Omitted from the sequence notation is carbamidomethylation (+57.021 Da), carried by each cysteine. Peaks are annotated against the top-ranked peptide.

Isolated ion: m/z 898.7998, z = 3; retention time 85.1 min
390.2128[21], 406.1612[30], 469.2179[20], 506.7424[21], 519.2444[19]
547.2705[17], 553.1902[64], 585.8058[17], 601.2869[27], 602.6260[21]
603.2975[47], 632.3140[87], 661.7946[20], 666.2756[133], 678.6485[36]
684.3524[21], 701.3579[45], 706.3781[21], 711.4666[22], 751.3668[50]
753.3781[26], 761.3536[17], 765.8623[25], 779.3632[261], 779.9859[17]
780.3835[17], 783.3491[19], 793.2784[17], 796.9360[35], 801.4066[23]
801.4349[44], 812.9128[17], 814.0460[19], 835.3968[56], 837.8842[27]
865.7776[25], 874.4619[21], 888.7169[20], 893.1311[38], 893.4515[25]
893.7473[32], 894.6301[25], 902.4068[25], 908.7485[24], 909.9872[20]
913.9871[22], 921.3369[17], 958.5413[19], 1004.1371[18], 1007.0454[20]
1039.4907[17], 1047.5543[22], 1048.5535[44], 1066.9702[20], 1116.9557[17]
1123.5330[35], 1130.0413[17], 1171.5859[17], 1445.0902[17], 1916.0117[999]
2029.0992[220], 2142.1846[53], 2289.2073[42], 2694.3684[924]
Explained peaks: 1916.0117 = y17, 2694.3684 = precursor, 779.3632 = b6, 2029.0992 = y18, 666.2756 = b5, 553.1902 = b4, 2142.1846 = y19, 751.3668 = a6, 701.3579 = y6, 2289.2073 = y20, 893.1311 = precursor-NH3³⁺, 796.9360 = y14²⁺, 406.1612 = b3, 753.3781 = b13-H2O²⁺, 390.2128 = y3, 684.3524 = y12²⁺, 909.9872 = y16²⁺, 1171.5859 = y10, 761.3536 = b6-H2O
Ranked matches:
1) FEEM(ox)ILPPEPKPVEELVVPDWGK 90%
Molecular formula: C126H192N26O37S | Error: +4.2 ppm | Bond coverage: 10 of 22 | Source protein: Alpha-2-macroglobulin isoform X1 (LOC106597686, A0ABM3FAW5) | Neutral mass: 2693.378 Da

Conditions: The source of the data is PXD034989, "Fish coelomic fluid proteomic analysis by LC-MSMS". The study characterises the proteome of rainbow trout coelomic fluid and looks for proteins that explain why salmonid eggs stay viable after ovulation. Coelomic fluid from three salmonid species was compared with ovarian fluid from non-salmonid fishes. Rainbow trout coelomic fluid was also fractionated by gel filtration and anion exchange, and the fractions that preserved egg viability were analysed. The protein sample was treated with trypsin for digestion. Spectra were acquired on timsTOF Pro.